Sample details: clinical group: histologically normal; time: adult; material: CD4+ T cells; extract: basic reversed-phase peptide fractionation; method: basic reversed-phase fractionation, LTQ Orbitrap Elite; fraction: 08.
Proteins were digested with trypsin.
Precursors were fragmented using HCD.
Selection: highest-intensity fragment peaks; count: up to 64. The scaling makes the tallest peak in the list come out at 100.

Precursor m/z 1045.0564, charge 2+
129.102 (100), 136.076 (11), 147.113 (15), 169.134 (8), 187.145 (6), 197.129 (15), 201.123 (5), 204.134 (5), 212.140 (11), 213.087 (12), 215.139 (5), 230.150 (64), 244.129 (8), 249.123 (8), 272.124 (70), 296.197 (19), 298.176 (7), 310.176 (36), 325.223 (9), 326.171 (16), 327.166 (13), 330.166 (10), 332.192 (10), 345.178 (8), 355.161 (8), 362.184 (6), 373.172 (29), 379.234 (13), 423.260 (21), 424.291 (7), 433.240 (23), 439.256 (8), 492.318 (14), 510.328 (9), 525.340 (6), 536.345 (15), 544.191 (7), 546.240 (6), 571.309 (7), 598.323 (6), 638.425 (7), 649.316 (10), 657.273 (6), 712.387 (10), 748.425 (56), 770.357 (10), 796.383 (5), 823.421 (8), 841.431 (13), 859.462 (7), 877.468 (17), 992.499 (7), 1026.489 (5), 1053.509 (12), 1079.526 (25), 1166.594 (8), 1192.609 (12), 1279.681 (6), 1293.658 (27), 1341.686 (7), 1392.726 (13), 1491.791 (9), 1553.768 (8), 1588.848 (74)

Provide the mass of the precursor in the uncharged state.
2088.098 Da; that is (m/z − 1.00728) times 2.

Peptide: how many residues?
18 residues long.

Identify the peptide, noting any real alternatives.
{"[Carbamyl]-DLTKPVVTISDEPDILYK": "confident"}

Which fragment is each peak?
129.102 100 y1-H2O
136.076 11 imm Y
147.113 15 y1
169.134 8 int PV-CO
187.145 6 int LT-CO
197.129 15 int PV
201.123 5 int VT
204.134 5 ?
212.140 11 int TK-H2O
213.087 12 int PD
215.139 5 int LT
230.150 64 int TK
244.129 8 a2
249.123 8 ?
272.124 70 b2
296.197 19 int PVV
298.176 7 ?
310.176 36 y2
325.223 9 int KPV
326.171 16 int PDI
327.166 13 ?
330.166 10 ?
332.192 10 ?
345.178 8 a3
355.161 8 b3-H2O
362.184 6 ?
373.172 29 b3
379.234 13 ?
423.260 21 y3
424.291 7 int KPVV
433.240 23 ?
439.256 8 int PDIL
492.318 14 ?
510.328 9 int PVVTI
525.340 6 ?
536.345 15 y4
544.191 7 ?
546.240 6 ?
571.309 7 ?
598.323 6 b5
638.425 7 ?
649.316 10 ?
657.273 6 ?
712.387 10 ?
748.425 56 y6
770.357 10 ?
796.383 5 ?
823.421 8 ?
841.431 13 ?
859.462 7 y7-H2O
877.468 17 y7
992.499 7 y8
1026.489 5 ?
1053.509 12 ?
1079.526 25 y9
1166.594 8 ?
1192.609 12 y10
1279.681 6 ?
1293.658 27 y11
1341.686 7 b12
1392.726 13 y12
1491.791 9 y13
1553.768 8 b14
1588.848 74 y14

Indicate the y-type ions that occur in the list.
y1, y2, y3, y4, y6, y7, y8, y9, y10, y11, y12, y13 and y14.

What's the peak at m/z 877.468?
The ion y7 accounts for m/z 877.468: the last 7 residues (EPDILYK), charge 1+.

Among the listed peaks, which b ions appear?
b2, b3, b5, b12 and b14.